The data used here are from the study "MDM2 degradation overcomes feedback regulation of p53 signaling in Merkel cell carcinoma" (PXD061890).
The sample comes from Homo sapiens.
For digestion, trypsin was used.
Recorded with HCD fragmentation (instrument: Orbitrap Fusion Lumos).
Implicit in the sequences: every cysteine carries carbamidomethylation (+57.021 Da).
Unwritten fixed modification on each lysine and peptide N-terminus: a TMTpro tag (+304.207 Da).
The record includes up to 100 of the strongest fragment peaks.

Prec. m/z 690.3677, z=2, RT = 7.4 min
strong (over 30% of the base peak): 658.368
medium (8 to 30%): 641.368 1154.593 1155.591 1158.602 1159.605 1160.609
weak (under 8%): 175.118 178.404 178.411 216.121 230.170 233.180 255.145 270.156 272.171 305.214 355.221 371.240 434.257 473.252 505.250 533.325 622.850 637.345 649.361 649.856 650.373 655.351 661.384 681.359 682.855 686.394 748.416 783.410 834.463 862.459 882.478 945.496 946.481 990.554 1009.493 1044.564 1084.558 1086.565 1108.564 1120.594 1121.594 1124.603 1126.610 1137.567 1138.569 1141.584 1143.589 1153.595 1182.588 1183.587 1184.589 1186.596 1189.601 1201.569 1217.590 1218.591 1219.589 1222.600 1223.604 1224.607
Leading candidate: EVQSNM[Oxidation]VPR (90%)
Error: +0.7 ppm
Intensity explained: 45%
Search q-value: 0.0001
From protein: Transformation/transcription domain-associated protein (TRRAP, Q9Y4A5)
Residues: 3640-3648
Order not shown by the fragments: none
Peak assignments: 175.118: y1; 255.145: y2-NH3; 272.171: y2; 305.214: intact tag; 371.240: y3; 434.257: b1; 533.325: b2; 655.351: y6-CH4SO; 658.368: parent-CH4SO²⁺; 661.384: b3; 681.359: parent-H2O²⁺; 748.416: b4; 783.410: y7-CH4SO; 834.463: a5; 862.459: b5; 882.478: y8-CH4SO; 945.496: b6-CH4SO; 946.481: y8; 1009.493: b6; 1044.564: b7-CH4SO; 1108.564: b7